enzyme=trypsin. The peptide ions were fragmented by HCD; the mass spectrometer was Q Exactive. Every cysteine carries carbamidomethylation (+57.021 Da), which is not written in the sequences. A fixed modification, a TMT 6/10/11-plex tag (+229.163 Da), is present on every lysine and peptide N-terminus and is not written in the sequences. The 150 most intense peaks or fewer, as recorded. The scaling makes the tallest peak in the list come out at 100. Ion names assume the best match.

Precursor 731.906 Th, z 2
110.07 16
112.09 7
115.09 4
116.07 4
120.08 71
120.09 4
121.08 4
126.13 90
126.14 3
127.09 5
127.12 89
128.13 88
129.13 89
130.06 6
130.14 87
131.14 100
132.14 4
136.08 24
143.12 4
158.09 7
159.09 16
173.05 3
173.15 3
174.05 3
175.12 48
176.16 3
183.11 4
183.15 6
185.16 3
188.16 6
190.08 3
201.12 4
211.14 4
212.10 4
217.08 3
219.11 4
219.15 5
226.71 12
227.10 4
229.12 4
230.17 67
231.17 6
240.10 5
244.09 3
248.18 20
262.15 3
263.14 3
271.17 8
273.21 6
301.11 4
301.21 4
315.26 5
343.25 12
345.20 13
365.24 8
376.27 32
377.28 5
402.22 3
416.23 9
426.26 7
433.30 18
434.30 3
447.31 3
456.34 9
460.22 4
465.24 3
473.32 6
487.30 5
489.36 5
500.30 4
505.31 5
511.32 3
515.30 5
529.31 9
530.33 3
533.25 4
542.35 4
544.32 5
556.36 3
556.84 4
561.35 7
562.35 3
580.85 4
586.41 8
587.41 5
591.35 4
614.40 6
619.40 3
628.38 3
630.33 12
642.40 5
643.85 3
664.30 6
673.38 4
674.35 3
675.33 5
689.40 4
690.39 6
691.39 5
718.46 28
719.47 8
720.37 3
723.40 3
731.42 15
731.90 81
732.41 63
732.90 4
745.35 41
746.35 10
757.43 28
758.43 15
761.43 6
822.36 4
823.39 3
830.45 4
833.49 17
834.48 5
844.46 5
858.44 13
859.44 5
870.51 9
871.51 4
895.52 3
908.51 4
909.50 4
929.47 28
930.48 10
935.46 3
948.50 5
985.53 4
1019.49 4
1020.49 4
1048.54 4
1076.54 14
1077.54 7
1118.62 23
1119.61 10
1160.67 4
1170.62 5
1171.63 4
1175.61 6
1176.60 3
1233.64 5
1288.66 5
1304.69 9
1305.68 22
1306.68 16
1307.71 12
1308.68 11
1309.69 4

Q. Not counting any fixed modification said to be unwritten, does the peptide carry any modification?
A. No, nothing to report.

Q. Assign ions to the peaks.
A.
m/z 131.14: tag reporter
m/z 126.13: tag reporter
m/z 127.12: tag reporter
m/z 129.13: tag reporter
m/z 128.13: tag reporter
m/z 130.14: tag reporter
m/z 731.90: parent(2+)
m/z 120.08: Imm-F
m/z 230.17: tag ion
m/z 732.41: parent(2+) 13C
m/z 175.12: y_1
m/z 745.35: b_5
m/z 929.47: b_7
m/z 718.46: y_6
m/z 1118.62: y_10
m/z 833.49: y_7
m/z 1076.54: b_8
m/z 345.20: b_1
m/z 858.44: b_6
m/z 630.33: b_4
m/z 1119.61: y_10 13C
m/z 930.48: b_7 13C
m/z 746.35: b_5 13C
m/z 719.47: y_6 13C
m/z 271.17: y_2-17
m/z 158.09: y_1-17
m/z 112.09: Imm-R-17
m/z 1077.54: b_8 13C
m/z 1175.61: b_9
m/z 231.17: tag ion 13C
m/z 487.30: a_3
m/z 515.30: b_3
m/z 834.48: y_7 13C
m/z 948.50: y_8
m/z 859.44: b_6 13C
m/z 1048.54: a_8
m/z 132.14: tag reporter 13C
m/z 121.08: Imm-F 13C
m/z 732.90: parent(2+) 13C2
m/z 830.45: a_6
m/z 402.22: b_2
m/z 723.40: parent-17(2+)
m/z 1176.60: b_9 13C

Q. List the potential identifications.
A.
1. DGLDDIAFVLR 99%

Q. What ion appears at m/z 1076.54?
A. That peak, m/z 1076.54, is b_8: the first 8 residues (DGLDDIAF), charge 1+.

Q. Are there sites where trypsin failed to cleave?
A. None present.

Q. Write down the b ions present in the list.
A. b1, b2, b3, b4, b5, b6, b7, b8 and b9.

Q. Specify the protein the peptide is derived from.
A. Small ribosomal subunit biogenesis GTPase RsgA 1, mitochondrial (rsgA, Q4V399), residues 194 to 204 (shared; other genes: 2).